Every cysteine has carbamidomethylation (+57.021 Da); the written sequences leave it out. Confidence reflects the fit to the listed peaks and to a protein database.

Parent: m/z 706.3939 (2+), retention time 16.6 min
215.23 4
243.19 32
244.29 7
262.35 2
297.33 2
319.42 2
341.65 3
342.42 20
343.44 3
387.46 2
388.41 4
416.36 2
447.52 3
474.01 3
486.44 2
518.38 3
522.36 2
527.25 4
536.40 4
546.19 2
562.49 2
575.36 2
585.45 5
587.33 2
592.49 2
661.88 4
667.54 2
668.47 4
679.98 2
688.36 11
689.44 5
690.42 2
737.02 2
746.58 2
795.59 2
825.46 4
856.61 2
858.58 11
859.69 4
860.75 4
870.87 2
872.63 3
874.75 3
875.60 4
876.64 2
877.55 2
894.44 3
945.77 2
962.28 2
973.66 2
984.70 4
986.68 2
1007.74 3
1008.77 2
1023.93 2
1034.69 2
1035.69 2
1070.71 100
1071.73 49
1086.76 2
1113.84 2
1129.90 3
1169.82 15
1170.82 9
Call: IEVPVEQVLEEK, probability 99%
Elemental formula: C63H106N14O22
Explained intensity: 64%
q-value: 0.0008
Protein's organism: Bombyx mori
Order not fixed by the main ion series: I1-E2, E10-K12
Peak assignments:
* 1070.71 = y9+
* 1071.73 = y9+ isotope
* 243.19 = b2+
* 342.42 = b3+
* 1169.82 = y10+
* 1170.82 = y10+ isotope
* 585.45 = y10++
* 215.23 = a2+
* 388.41 = y3-NH3+
* 874.75 = y7+
* 1007.74 = b9+
* 518.38 = y4+
* 795.59 = b7+
* 973.66 = y8+
* 1008.77 = b9+ isotope
* 667.54 = b6+

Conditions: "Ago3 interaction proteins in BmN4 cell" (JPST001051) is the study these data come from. Sample: Bombyx mori. Experimental condition: strain: BmN4; material: cell lysate; extract: anti-Ago3 immunoprecipitate. Peptides were produced with trypsin as the protease. Instrument and fragmentation method: LTQ Orbitrap Velos, CID. Fragment tolerance: 0.5 m/z.